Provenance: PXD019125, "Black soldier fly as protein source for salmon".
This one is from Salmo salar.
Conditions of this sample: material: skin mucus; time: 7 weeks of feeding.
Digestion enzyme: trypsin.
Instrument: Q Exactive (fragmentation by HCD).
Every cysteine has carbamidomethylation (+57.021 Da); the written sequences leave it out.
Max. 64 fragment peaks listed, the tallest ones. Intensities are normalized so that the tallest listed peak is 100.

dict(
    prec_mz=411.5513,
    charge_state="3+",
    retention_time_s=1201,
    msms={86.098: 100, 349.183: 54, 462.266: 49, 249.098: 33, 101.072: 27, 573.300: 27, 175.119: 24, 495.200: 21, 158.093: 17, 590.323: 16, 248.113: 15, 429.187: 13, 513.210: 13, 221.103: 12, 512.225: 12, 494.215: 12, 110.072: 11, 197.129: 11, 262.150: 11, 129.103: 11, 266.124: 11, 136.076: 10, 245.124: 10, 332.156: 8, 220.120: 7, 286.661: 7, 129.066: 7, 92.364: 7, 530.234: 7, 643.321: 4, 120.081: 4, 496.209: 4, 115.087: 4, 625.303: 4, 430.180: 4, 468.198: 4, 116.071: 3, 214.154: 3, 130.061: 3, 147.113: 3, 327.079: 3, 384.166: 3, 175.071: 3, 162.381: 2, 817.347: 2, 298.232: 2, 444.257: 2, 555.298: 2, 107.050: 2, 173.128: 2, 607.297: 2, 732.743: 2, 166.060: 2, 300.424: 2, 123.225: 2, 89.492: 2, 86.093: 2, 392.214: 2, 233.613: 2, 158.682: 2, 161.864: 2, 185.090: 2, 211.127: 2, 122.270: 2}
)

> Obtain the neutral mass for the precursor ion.
1231.632 Da, the result of (m/z minus 1.00728) times 3.

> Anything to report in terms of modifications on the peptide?
No, nothing to report.

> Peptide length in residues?
Residues: 10.

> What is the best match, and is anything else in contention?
{"QHYTLQISSR": "99%"}

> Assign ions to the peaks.
  86.10 L/I immonium
  101.07 a1
  110.07 H immonium
  136.08 Y immonium
  158.09 y1-NH3
  175.07 int. SS
  175.12 y1
  245.12 y2-NH3
  248.11 b2-H2O
  249.10 b2-NH3
  262.15 y2
  266.12 b2
  286.66 y5-H2O(2+)
  332.16 y3-NH3
  349.18 y3
  429.19 b3
  444.26 y4-H2O
  462.27 y4
  512.23 b4-H2O
  513.21 b4-NH3
  530.23 b4
  573.30 y5-NH3
  590.32 y5
  625.30 b5-H2O
  643.32 b5